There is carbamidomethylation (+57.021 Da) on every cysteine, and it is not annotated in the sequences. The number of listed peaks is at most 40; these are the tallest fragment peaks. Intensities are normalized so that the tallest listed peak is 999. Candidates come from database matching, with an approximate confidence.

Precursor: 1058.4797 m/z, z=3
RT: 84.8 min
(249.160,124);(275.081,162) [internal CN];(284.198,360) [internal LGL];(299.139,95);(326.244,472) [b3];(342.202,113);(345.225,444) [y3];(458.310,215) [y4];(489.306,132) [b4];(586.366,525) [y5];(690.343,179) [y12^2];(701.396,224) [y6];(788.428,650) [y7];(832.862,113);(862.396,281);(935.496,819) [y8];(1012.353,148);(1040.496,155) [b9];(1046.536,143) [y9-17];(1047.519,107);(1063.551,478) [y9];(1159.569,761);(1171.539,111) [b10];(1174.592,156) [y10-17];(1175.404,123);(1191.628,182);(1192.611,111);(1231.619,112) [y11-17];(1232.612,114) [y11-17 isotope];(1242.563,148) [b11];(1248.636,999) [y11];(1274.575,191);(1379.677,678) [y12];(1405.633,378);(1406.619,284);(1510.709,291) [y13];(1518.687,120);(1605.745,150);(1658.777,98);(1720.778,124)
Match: VLLYYGDTDMACNFMMGQQFSDQLGLR
Match confidence: 99%
Formula: C138H209N35O43S4
Error: +1.5 ppm
Share of listed intensity explained: 68%
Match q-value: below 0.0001
Order not shown by the fragments: V1-L3, Y5-D9, C12-F14, G17-Q18, G25-R27

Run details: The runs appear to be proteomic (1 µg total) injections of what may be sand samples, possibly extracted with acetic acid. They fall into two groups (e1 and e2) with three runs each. Protein digestion was performed with trypsin. Fragmented by HCD.